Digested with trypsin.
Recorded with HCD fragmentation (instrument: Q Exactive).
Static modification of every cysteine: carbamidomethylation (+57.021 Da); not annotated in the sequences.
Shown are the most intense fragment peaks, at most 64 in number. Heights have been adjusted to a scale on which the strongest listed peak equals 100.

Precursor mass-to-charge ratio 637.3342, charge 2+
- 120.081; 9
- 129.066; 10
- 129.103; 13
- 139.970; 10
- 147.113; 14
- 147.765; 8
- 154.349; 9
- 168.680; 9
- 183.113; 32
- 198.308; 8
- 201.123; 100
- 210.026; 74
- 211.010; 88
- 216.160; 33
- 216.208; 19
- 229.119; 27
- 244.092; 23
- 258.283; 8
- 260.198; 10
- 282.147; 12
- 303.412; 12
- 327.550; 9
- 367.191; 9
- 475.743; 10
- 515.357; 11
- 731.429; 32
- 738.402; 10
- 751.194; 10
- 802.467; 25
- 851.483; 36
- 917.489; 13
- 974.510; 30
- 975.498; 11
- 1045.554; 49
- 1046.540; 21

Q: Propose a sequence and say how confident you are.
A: EVAGDASEAALLK (99%)

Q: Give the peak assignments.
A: 129.07 = internal AG; 129.10 = y1-H2O; 147.11 = y1; 201.12 = a2; 229.12 = b2; 244.09 = internal AGD; 260.20 = y2; 282.15 = b3-H2O; 515.36 = y5; 731.43 = y7; 802.47 = y8; 917.49 = y9; 974.51 = y10; 1045.55 = y11